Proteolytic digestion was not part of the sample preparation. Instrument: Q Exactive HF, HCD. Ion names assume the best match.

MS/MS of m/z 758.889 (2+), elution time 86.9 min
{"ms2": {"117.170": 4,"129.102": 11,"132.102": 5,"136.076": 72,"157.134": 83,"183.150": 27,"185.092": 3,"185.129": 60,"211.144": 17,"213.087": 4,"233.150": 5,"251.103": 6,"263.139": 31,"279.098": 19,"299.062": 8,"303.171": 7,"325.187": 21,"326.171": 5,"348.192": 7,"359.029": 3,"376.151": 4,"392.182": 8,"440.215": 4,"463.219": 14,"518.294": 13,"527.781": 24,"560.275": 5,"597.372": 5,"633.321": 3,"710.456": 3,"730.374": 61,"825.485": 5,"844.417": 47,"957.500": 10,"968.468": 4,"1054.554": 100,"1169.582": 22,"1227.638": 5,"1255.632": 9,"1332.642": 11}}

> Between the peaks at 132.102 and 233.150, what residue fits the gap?
Gap: 101.048 | Match: threonine (T) | Residue mass: 101.048

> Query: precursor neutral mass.
Evaluating 2 × (m/z − 1.00728) gives 1515.763 Da.

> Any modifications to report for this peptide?
None to report.

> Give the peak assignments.
132.102: y1
233.150: y2
518.294: y4
633.321: y5
730.374: y6
844.417: y7
957.500: y8
1054.554: y9
527.781: y9++
1169.582: y10
1332.642: y11
185.129: b2
348.192: b3
463.219: b4
560.275: b5
157.134: a2
183.150: int PI-CO
185.092: int DP-CO
211.144: int PI
213.087: int DP
251.103: int YD-CO
279.098: int YD
325.187: int PIN
326.171: int DPI
376.151: int YDP
392.182: int LYD
440.215: int DPIN
136.076: imm. Y

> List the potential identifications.
ALYDPINPDRETL (99%)